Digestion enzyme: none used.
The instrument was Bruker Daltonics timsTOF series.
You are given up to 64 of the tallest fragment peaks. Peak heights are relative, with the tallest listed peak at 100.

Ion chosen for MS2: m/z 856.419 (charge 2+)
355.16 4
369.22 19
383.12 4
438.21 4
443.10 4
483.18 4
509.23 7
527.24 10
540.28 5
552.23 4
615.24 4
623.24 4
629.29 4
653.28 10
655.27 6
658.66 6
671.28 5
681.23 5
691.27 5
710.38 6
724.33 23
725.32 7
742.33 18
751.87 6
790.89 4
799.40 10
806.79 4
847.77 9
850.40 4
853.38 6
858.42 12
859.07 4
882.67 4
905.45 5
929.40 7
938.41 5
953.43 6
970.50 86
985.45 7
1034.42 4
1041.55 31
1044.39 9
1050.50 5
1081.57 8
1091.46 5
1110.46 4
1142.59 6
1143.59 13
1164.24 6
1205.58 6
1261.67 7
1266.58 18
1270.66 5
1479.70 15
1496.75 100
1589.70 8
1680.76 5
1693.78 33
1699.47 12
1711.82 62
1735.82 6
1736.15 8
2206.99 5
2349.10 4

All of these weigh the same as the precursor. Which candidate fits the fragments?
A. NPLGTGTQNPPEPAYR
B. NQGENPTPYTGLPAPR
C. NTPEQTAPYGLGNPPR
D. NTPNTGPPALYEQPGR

The answer is C. How many b and y ions match? 2 for A, 1 for B, 11 for C and 3 for D.

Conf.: confident
Peak annotations: y14 = 1496.75; y9 = 970.50; precursor = 1711.82; y10 = 1041.55; b7-H2O = 724.33; y3 = 369.22; b7 = 742.33; y14-NH3 = 1479.70; y15^2 = 799.40; int(PEQTA) = 527.24; b6-H2O = 653.28; b9-NH3 = 985.45; b7-NH3 = 725.32; y11 = 1142.59; y7 = 710.38; y12 = 1270.66; b6 = 671.28; y5 = 540.28; b5-H2O = 552.23; int(PEQ) = 355.16; y15-NH3^2 = 790.89